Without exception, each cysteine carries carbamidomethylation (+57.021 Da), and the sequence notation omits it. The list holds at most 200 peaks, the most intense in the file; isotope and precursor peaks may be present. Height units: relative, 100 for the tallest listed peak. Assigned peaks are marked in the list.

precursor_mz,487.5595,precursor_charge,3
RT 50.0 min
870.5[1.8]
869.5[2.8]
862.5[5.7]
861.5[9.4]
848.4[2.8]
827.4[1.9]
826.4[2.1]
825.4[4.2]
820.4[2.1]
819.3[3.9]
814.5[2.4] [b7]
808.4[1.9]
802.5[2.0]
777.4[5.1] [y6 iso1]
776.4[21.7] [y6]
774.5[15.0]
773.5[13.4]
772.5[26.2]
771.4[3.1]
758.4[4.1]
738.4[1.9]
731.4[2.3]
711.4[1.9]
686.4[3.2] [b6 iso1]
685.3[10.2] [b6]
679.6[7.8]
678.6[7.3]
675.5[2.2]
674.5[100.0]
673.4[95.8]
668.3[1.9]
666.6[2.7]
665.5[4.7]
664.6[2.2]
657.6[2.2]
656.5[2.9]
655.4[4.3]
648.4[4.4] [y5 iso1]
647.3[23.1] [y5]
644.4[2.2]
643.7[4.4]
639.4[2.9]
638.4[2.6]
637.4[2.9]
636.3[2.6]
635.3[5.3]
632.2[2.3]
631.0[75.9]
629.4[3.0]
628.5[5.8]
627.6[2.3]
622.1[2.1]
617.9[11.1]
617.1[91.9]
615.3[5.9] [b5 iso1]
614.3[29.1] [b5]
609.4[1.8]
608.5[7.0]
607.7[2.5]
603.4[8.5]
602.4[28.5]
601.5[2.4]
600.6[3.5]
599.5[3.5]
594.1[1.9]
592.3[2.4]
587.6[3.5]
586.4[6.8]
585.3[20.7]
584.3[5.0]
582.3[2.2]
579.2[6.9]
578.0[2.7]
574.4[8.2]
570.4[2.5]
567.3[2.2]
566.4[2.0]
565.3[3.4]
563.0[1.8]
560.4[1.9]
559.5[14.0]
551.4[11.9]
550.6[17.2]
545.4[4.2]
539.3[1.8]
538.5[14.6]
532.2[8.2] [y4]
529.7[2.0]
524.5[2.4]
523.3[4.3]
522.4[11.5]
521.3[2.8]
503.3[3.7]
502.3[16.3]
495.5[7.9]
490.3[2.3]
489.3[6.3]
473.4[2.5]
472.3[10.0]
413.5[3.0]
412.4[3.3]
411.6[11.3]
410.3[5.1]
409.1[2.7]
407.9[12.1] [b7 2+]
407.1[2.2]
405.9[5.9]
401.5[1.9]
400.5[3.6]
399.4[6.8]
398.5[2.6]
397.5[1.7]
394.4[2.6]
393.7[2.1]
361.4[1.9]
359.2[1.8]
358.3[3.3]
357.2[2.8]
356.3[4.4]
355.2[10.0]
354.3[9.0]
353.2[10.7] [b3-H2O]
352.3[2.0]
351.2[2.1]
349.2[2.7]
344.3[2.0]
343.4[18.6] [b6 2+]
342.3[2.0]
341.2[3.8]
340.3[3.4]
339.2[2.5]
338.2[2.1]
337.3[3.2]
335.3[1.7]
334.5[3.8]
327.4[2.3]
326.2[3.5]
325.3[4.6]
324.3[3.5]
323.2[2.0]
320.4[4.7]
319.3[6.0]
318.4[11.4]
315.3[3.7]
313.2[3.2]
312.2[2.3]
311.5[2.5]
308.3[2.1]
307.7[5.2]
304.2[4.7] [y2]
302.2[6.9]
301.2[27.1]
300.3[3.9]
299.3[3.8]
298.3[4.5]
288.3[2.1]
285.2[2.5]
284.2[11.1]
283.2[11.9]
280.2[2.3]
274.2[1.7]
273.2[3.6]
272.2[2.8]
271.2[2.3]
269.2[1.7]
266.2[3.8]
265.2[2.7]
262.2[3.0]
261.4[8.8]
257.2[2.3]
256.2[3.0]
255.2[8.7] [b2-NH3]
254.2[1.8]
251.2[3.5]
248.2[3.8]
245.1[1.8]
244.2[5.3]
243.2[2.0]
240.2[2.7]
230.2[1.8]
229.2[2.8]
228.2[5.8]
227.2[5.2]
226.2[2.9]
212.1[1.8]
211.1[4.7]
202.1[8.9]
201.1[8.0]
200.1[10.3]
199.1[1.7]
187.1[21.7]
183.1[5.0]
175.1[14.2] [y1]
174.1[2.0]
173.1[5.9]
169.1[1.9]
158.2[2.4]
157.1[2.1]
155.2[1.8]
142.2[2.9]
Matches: {"RDVNEAEDDLER": 0.99}
Formula: C57H93N19O26; Precursor error: +1.9 ppm; Bond coverage: 6 of 11; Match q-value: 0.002; Protein match: Uncharacterized protein (Bd2726, Q6MJP4); Residues: 515-526; Measured neutral mass: 1459.657 Da; Residues whose order the peaks leave open: R1-E5, D9-L10

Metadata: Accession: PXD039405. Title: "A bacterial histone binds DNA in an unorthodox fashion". Sample conditions: organism: Bdellovibrio bacteriovorus; material: cells; extract: sucrose gradient top fraction (soluble cytosolic proteins); method: LTQ Orbitrap Velos, CID, 120 min stepped gradient. Digestion enzyme: trypsin. These are CID spectra. Expect fragment mass errors of up to 0.5 m/z.